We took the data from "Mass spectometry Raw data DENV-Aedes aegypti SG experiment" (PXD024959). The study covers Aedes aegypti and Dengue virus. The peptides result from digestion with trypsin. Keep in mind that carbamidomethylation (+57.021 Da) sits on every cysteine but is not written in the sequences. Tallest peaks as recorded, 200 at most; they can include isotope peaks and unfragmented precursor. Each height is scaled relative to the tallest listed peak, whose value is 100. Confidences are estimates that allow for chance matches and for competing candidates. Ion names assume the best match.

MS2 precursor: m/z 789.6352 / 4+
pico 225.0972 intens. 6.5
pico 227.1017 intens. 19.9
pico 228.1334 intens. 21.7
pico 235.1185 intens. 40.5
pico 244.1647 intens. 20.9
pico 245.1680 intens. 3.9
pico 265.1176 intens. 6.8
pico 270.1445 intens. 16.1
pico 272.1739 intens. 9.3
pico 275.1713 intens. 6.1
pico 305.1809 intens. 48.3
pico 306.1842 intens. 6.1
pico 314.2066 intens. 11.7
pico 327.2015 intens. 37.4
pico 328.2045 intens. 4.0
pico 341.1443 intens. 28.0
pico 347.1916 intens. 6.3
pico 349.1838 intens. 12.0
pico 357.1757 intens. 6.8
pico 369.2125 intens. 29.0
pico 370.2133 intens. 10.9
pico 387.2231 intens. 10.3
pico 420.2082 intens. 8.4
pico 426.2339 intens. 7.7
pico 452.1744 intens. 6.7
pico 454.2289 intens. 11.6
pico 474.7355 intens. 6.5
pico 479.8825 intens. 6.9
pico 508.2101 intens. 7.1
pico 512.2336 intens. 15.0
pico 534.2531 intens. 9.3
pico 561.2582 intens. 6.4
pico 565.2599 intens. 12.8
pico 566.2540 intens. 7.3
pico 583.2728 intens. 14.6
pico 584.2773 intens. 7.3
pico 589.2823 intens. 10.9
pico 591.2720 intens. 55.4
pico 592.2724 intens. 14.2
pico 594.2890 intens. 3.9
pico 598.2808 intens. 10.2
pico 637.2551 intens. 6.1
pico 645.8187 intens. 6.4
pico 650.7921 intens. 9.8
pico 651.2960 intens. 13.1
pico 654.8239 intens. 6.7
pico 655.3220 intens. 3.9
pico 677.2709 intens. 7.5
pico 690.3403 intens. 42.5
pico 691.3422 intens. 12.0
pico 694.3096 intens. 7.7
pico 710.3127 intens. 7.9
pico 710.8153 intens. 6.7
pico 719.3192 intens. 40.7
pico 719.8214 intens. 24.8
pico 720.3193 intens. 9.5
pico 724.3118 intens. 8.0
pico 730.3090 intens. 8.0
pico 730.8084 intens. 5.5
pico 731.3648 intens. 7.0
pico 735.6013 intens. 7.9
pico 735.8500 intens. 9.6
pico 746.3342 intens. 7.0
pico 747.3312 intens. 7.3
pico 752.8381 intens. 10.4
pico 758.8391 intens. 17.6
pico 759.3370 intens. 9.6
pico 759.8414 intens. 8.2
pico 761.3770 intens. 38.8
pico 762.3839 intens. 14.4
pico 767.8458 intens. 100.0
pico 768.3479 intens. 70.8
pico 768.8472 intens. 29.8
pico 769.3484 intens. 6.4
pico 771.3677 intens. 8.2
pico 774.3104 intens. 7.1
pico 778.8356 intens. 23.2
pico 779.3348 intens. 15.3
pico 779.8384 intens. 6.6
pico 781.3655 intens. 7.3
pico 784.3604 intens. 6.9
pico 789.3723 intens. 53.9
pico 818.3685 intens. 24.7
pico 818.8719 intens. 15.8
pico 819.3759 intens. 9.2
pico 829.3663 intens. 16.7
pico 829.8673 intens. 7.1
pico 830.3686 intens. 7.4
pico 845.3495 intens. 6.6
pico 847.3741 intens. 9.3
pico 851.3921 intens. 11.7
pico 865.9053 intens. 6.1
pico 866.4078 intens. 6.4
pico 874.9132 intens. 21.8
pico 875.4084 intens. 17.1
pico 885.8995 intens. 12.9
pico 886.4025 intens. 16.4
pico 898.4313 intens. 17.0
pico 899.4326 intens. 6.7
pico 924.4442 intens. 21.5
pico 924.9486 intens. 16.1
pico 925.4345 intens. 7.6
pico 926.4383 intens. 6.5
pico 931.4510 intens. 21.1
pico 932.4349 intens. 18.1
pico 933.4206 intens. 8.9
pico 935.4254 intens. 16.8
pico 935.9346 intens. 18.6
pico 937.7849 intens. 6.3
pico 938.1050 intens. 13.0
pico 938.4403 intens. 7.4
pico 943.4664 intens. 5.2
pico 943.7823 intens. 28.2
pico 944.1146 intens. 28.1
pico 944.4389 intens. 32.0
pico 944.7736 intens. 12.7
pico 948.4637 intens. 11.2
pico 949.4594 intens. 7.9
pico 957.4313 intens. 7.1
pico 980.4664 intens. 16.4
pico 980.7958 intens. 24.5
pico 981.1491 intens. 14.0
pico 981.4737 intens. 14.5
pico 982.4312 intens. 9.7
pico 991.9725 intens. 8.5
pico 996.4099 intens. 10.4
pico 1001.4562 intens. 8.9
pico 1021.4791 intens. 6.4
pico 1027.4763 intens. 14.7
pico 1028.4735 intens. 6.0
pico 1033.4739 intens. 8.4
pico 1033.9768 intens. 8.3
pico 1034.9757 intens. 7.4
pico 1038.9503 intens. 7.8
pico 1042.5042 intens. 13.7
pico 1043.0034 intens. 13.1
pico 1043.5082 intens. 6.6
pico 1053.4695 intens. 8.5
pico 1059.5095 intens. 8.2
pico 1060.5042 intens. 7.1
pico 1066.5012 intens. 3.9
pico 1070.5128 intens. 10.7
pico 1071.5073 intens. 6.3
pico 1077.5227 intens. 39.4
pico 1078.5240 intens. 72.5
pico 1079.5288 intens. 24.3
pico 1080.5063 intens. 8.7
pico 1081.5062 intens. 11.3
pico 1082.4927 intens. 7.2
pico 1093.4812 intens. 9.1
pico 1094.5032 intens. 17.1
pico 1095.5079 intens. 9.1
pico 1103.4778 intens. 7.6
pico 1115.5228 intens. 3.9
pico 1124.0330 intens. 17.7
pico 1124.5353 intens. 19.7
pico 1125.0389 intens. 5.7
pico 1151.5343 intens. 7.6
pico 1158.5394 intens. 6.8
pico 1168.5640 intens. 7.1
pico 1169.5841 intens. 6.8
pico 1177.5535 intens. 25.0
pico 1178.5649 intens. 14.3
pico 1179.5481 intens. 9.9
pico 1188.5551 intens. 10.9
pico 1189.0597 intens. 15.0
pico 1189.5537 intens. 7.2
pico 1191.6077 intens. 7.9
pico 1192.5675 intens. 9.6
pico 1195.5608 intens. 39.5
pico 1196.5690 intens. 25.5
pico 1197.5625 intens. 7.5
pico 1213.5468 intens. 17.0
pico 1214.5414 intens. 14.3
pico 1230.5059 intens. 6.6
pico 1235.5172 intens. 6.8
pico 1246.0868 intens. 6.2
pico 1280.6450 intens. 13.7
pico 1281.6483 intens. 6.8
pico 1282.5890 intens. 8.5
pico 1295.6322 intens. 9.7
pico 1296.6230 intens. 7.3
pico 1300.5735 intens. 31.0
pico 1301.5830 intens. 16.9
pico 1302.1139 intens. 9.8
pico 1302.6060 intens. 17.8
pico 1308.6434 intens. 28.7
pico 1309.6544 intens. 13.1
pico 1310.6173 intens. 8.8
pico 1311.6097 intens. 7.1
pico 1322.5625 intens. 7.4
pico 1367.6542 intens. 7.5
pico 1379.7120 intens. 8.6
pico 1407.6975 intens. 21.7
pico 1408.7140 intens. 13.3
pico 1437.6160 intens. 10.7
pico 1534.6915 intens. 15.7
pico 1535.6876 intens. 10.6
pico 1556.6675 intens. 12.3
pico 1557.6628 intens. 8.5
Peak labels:
y(3) +TGK 305.1809
y(4) +D 420.2082
y(5) +N 534.2531
y(6) +G 591.2720
y(7) +V 690.3403
y(8) +A 761.3770
y(9) +H 898.4313
y(10) +E 1027.4763
y(12) +GE 1213.5468
y(13) +S 1300.5735
y(13)²⁺ 650.7921
y(14)²⁺ +H 719.3192
y(14)³⁺ 479.8825
y(15) +P 1534.6915
y(15)²⁺ 767.8458
y(15)³⁺ 512.2336
y(16)²⁺ +T 818.3685
y(17)²⁺ +I 874.9132
y(18)²⁺ +V 924.4442
y(22)²⁺ 1188.5551
y(24)²⁺ +NL 1302.1139
y(26)³⁺ +PE 943.7823
b(3) +VVQ 327.2015
b(8) 931.4510
b(9) +Y 1094.5032
b(10) +T 1195.5608
b(11) +I 1308.6434
b(12) +V 1407.6975
y(14)-H2O²⁺ 710.3127
y(15)-H2O²⁺ 758.8391
y(17)-H2O²⁺ 865.9053
y(22)-H2O²⁺ 1179.5481
b(10)-H2O 1177.5535
a(11) 1280.6450
a(12) 1379.7120
internal HS 225.0972
internal PE 227.1017
internal VQ 228.1334
internal PH 235.1185
internal LE(na) 265.1176
internal TIV 314.2066
internal PEN 341.1443
internal ENL 357.1757
internal VQPE 454.2289
internal PHSGE 508.2101
internal PHSGEE 637.2551
y(3) 13C 306.1842
b(3) 13C 328.2045
y(6) 13C 592.2724
y(13)²⁺ 13C 651.2960
y(7) 13C 691.3422
y(14)-H2O²⁺ 13C 710.8153
y(14)²⁺ 13C 719.8214
y(14)²⁺ 13C2 720.3193
y(15)-H2O²⁺ 13C 759.3370
y(15)-H2O²⁺ 13C2 759.8414
y(8) 13C 762.3839
y(15)²⁺ 13C 768.3479
y(15)²⁺ 13C2 768.8472
y(15)²⁺ 13C3 769.3484
y(16)²⁺ 13C 818.8719
y(16)²⁺ 13C2 819.3759
y(17)-H2O²⁺ 13C 866.4078
y(17)²⁺ 13C 875.4084
y(9) 13C 899.4326
y(18)²⁺ 13C 924.9486
y(26)³⁺ 13C 944.1146
y(10) 13C 1028.4735
b(9) 13C 1095.5079
b(10)-H2O 13C 1178.5649
y(22)²⁺ 13C 1189.0597
y(22)²⁺ 13C2 1189.5537
b(10) 13C 1196.5690
b(10) 13C2 1197.5625
y(12) 13C 1214.5414
a(11) 13C 1281.6483
y(13) 13C 1301.5830
y(24)²⁺ 13C 1302.6060
b(11) 13C 1309.6544
y(15) 13C 1535.6876
Candidates, best first:
1. VVQPENLEYTIVITPHSGEEHAVGNDTGK, carrying a sodium ion in place of a proton (+21.982 Da) at an undetermined site (confidence 0.90)
Measured neutral mass: 3154.512 Da